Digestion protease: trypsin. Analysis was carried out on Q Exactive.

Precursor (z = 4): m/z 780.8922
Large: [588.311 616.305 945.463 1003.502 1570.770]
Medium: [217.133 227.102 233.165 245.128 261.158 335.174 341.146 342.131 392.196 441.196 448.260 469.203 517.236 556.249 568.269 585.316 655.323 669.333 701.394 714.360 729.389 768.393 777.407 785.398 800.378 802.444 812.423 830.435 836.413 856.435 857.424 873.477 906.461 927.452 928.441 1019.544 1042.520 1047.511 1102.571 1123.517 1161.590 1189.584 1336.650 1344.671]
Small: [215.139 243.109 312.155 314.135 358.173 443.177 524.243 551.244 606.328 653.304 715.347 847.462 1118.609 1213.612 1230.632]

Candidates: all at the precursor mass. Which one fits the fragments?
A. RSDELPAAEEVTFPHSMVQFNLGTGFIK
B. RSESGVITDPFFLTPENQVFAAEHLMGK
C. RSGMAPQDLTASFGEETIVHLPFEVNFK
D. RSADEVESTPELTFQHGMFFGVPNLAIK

Answer: B

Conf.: firm, 99%
Assignments: 215.139 int. IT; 217.133 int. PF-CO; 227.102 int. PE; 233.165 int. FL-CO; 243.109 int. NQ; 245.128 int. PF; 261.158 int. FL; 314.135 int. TDP; 335.174 y3; 341.146 int. PEN; 392.196 int. PFF; 448.260 y4; 469.203 int. PENQ; 517.236 b5; 568.269 int. PENQV; 585.316 y5; 588.311 a6; 606.328 int. PFFLT; 616.305 b6; 701.394 a7; 714.360 y6; 729.389 b7; 785.398 y7; 802.444 a8; 812.423 b8-H2O; 830.435 b8; 836.413 y15++; 856.435 y8; 927.452 b9-H2O; 928.441 b9-NH3; 945.463 b9; 1003.502 y9; 1042.520 b10; 1102.571 y10; 1161.590 a11; 1189.584 b11; 1213.612 y11-NH3; 1230.632 y11; 1336.650 b12; 1344.671 y12; 1570.770 y14